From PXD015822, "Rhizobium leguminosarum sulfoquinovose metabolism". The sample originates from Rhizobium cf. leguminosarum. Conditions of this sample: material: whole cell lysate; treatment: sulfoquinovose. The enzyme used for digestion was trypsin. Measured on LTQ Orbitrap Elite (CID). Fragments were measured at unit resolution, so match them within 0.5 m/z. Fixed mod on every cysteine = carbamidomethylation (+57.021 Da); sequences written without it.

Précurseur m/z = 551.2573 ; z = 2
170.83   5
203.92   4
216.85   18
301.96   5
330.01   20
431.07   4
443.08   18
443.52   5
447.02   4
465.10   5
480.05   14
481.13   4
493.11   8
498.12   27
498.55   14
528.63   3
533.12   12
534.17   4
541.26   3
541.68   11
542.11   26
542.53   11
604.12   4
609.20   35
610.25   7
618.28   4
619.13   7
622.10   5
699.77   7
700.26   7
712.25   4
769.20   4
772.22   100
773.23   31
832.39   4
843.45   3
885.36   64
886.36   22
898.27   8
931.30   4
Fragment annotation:
y2 +GK: 203.92
y4 +FE: 480.05
y5 +E: 609.20
y6 +Y: 772.22
y7 +I: 885.36
y7^2: 443.08
b2 +TD: 216.85
b3 +I: 330.01
b4 +Y: 493.11
b5 +E: 622.10
b6 +F: 769.20
b7 +E: 898.27
b5-H2O: 604.12
a3: 301.96
a4: 465.10
precursor-H2O^2: 542.11
y4 M+1: 481.13
y5 M+1: 610.25
y6 M+1: 773.23
y7 M+1: 886.36
Putative IDs:
1. TDIYEFEGK [0.99]
PTMs: none
Precursor mass error: -2.3 ppm
Share of listed intensity explained: 74%
Backbone bonds with an ion: 6 of 8
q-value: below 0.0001
Neutral mass: 1100.500 Da